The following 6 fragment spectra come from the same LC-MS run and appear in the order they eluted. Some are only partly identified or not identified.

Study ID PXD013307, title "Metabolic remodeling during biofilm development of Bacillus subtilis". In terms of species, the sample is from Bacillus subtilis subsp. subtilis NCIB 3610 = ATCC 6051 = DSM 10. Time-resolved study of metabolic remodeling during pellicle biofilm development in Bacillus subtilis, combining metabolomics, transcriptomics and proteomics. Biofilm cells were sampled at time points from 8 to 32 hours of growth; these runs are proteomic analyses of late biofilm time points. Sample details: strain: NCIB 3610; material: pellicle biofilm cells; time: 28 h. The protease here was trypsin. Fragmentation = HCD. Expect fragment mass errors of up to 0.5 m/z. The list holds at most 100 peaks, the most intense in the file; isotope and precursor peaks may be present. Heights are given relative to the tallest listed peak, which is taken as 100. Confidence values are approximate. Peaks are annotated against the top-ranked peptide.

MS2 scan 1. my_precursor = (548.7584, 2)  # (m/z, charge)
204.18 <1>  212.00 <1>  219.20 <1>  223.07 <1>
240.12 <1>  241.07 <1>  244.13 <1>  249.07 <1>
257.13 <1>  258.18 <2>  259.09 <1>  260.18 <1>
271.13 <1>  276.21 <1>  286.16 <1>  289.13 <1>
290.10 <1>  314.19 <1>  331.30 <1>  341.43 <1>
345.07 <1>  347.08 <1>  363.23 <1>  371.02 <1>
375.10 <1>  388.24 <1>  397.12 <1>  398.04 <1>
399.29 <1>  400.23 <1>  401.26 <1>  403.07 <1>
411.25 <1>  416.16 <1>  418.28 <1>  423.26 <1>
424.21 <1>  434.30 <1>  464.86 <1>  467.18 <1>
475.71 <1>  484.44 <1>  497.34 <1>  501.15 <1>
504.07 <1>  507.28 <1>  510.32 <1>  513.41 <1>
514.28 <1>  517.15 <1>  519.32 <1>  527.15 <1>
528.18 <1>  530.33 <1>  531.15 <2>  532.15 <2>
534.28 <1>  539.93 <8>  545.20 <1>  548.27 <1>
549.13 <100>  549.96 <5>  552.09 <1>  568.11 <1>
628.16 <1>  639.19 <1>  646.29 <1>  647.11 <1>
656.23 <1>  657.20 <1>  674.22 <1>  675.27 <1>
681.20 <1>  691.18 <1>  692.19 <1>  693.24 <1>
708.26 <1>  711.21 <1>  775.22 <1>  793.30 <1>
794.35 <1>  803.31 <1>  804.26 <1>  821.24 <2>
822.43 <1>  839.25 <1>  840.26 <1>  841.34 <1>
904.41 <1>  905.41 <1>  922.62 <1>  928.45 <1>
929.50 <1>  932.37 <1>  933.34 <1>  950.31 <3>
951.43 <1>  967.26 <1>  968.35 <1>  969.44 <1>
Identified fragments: y2 +EK = 276.21 | y3 +F = 423.26 | y5 +RE = 708.26 | y6 +M = 839.25 | y7²⁺ +Q = 484.44 | b2 +EQ = 258.18 | b4 +MR = 545.20 | b5 +E = 674.22 | b6 +F = 821.24 | b7 +E = 950.31 | b2-H2O = 240.12 | b3-H2O = 371.02 | b4-H2O = 527.15 | b5-H2O = 656.23 | b6-H2O = 803.31 | b7-H2O = 932.37 | a6 = 793.30 | p-H2O²⁺ = 539.93 | y3 M+1 = 424.21 | b4-H2O M+1 = 528.18 | b5-H2O M+1 = 657.20 | b5 M+1 = 675.27 | b6-H2O M+1 = 804.26 | y6 M+1 = 840.26 | b7-H2O M+1 = 933.34 | b7 M+1 = 951.43
Best hit: EQMREFEK, 0.99
Precursor mass error: +0.3 ppm; Explained intensity: 18%; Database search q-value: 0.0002; Order not fixed by the main ion series: none

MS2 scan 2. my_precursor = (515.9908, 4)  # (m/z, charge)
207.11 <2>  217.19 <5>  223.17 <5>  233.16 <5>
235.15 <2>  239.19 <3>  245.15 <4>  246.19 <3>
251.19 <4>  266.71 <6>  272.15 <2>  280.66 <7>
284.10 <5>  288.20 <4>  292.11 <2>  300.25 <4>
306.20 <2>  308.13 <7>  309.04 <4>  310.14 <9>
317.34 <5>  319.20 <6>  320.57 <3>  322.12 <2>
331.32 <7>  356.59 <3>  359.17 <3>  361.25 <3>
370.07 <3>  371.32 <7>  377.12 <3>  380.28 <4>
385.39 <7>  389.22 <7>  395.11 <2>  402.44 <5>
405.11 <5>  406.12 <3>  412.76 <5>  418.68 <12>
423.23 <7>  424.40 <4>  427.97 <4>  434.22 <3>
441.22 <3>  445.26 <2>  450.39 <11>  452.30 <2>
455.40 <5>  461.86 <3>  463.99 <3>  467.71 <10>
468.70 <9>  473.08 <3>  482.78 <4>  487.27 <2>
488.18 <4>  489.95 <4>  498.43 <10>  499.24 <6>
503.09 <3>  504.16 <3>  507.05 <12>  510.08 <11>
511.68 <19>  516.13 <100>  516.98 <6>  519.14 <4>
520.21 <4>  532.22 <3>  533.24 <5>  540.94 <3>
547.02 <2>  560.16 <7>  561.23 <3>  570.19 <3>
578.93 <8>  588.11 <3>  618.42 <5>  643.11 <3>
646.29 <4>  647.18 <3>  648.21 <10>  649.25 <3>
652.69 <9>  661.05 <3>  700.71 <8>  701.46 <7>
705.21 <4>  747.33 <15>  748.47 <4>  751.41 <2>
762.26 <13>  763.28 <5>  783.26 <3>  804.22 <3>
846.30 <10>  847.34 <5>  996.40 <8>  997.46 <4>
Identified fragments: y2 +LR = 288.20 | y3 +T = 389.22 | y4 +D = 504.16 | y5 +N = 618.42 | y6 +S = 705.21 | y7 +G = 762.26 | y8²⁺ +H = 450.39 | y9 +P = 996.40 | y10²⁺ +C(+57.02) = 578.93 | y11²⁺ +F = 652.69 | y12²⁺ +P = 700.71 | y12³⁺ = 467.71 | y13²⁺ +T = 751.41 | b3 +DGH = 310.14 | b4 +I = 423.23 | b5 +H = 560.16 | b5²⁺ = 280.66 | b6²⁺ +T = 331.32 | b9²⁺ +PFC(+57.02) = 533.24 | b4-H2O = 405.11 | p-H2O⁴⁺ = 511.68 | b5 M+1 = 561.23 | y7 M+1 = 763.28 | y9 M+1 = 997.46
Best hit: DGHIHTPFC(+57.02)PHGSNDTLR, 0.99
Precursor mass error: +2.8 ppm; Explained intensity: 28%; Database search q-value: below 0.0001; Order not fixed by the main ion series: D1-H3, L17-R18

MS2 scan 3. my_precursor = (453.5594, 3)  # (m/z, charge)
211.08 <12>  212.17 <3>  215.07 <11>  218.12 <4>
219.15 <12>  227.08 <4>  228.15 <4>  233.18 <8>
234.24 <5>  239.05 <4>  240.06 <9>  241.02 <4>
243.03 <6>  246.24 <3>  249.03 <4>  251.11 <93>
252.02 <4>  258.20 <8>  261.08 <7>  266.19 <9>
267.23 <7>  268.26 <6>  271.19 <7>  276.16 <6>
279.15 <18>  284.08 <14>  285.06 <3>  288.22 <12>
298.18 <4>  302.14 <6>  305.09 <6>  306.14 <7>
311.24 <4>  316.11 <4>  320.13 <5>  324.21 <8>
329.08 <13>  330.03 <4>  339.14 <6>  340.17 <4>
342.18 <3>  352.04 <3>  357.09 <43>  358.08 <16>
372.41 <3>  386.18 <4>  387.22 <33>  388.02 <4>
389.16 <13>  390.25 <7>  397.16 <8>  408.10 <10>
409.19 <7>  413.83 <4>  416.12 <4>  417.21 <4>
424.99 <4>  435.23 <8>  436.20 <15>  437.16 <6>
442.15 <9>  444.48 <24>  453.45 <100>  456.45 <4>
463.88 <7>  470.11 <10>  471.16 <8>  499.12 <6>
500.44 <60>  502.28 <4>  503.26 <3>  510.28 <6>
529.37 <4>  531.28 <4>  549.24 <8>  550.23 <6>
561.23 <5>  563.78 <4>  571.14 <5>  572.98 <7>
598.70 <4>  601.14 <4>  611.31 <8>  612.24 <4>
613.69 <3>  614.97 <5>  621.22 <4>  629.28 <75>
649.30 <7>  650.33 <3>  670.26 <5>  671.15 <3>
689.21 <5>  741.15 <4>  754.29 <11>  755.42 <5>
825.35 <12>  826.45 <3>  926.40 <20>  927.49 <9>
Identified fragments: y2 +HK = 284.08 | y3 +L = 397.16 | y4 +L = 510.28 | y6 +DE = 754.29 | y7 +A = 825.35 | y8 +T = 926.40 | b2 +DV = 215.07 | b3 +S = 302.14 | y6 M+1 = 755.42 | y7 M+1 = 826.45 | y8 M+1 = 927.49
Best hit: DVSMTADELLHK, 0.90
Precursor mass error: +1.2 ppm; Explained intensity: 10%; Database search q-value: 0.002; Order not fixed by the main ion series: D1-V2, D7-E8, H11-K12

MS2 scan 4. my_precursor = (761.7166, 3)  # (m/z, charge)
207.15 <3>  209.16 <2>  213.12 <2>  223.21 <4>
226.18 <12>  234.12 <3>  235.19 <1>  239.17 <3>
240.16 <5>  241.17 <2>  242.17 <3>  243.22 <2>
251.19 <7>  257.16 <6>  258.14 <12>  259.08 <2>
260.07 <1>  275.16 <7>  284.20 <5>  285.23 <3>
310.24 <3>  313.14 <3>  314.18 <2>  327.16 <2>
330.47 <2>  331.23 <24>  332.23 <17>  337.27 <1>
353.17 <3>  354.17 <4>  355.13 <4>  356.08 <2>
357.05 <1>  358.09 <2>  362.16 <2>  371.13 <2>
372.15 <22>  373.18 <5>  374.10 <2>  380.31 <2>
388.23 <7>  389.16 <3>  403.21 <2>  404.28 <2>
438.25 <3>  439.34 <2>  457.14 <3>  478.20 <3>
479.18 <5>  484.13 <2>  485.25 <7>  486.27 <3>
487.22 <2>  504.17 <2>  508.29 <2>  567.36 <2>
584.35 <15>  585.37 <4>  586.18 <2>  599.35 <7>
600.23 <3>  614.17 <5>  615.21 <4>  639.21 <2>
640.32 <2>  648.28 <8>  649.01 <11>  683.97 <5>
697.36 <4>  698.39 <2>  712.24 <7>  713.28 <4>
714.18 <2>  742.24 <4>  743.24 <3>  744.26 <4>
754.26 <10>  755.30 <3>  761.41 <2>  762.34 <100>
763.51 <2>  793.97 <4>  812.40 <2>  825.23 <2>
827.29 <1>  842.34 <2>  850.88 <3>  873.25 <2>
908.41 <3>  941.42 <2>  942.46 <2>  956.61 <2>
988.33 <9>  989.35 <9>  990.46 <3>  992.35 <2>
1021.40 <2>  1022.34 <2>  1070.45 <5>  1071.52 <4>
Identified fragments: y2 +QK = 275.16 | y3 +L = 388.23 | y5 +PV = 584.35 | y6 +I = 697.36 | y7 +D = 812.40 | y8 +E = 941.42 | y11²⁺ +PKE = 648.28 | y16²⁺ = 956.61 | b3 +YAH = 372.15 | b4 +L = 485.25 | b6 +EQ = 742.24 | b8 +MD = 988.33 | b13²⁺ = 793.97 | b14²⁺ +I = 850.88 | y2-H2O = 257.16 | y2-NH3 = 258.14 | b3-H2O = 354.17 | b3 M+1 = 373.18 | b4 M+1 = 486.27 | y5 M+1 = 585.37 | y6 M+1 = 698.39
Best hit: YAHLEQMDPKEEDIPVLQK, 0.99
Precursor mass error: +1.2 ppm; Explained intensity: 26%; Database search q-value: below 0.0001; Order not fixed by the main ion series: Y1-H3, E5-Q6, M7-D8, P9-E11, P15-V16, Q18-K19

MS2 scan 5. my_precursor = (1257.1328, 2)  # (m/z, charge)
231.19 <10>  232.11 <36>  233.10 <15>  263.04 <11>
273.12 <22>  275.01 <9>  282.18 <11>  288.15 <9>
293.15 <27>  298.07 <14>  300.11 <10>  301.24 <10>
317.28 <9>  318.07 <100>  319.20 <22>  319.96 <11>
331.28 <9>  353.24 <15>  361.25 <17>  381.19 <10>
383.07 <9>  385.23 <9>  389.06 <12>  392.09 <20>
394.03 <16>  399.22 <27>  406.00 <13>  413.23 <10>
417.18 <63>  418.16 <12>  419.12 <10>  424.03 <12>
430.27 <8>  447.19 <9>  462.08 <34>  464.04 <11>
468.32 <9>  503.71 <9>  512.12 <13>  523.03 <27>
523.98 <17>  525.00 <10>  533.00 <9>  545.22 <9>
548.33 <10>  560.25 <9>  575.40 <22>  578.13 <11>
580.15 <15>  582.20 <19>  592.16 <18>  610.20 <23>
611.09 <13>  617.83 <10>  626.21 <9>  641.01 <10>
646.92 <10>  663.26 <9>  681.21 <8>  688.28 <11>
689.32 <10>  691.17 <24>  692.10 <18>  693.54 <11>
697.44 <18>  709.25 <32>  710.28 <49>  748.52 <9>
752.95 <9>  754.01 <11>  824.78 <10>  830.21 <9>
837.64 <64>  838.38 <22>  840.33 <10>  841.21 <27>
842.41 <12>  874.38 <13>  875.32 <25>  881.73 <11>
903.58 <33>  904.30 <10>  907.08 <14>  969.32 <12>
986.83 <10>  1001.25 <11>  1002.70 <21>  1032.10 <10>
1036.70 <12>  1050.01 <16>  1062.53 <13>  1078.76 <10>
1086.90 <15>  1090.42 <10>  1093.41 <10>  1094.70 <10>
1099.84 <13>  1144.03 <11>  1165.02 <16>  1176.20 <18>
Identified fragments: y2 +GR = 232.11 | y3 +E = 361.25 | y4 +T = 462.08 | y5 +L = 575.40 | y6 +L = 688.28 | y8 +GE = 874.38 | y16²⁺ = 837.64 | b3 +SVM = 318.07 | b4 +V = 417.18 | b5 +Y = 580.15 | b6 +E = 709.25 | b7 +M = 840.33 | b3-H2O = 300.11 | b4-H2O = 399.22 | b4 M+1 = 418.16
Best hit: SVMVYEMPALVGPHQGELLTEGR, 0.99
Precursor mass error: +2.2 ppm; Explained intensity: 29%; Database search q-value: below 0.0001; Order not fixed by the main ion series: S1-M3, P8-Q15, G16-E17, G22-R23

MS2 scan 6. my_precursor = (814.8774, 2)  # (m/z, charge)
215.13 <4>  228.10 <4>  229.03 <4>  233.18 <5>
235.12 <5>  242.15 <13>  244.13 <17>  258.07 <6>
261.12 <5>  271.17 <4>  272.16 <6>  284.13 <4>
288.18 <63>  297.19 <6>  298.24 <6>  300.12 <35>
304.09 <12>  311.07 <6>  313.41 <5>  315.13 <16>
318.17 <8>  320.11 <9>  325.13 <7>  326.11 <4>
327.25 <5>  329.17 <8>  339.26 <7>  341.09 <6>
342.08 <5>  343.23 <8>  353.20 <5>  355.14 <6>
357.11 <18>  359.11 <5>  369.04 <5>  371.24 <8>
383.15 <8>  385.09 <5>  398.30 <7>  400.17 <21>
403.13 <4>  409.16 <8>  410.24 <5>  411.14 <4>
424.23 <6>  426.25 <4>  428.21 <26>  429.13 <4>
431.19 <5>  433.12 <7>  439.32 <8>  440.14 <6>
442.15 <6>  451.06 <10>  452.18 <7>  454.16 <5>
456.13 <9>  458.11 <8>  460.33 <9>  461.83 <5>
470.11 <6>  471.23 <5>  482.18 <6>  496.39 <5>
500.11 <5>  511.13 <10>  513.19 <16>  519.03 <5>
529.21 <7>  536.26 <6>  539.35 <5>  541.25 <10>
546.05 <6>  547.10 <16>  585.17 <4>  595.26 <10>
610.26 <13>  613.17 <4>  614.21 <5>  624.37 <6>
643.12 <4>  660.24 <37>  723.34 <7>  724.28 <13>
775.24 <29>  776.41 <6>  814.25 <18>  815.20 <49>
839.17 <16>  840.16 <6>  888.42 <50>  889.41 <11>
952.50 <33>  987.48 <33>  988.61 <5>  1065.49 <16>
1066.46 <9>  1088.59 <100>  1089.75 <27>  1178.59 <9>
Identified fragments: y3 +YAR = 409.16 | y4 +W = 595.26 | y5 +E = 724.28 | y7 +LD = 952.50 | y8 +L = 1065.49 | y9 +L = 1178.59 | b3 +MDG = 304.09 | b4 +M(+15.99) = 451.06 | y2-H2O = 228.10 | b4-H2O = 433.12 | b5-NH3 = 547.10 | a5 = 536.26 | y8 M+1 = 1066.46
Best hit: MDGM(+15.99)LLLDEWYAR, 0.60; or M(+15.99)DGMLLLDEWYAR, 0.30
Localization is not certain.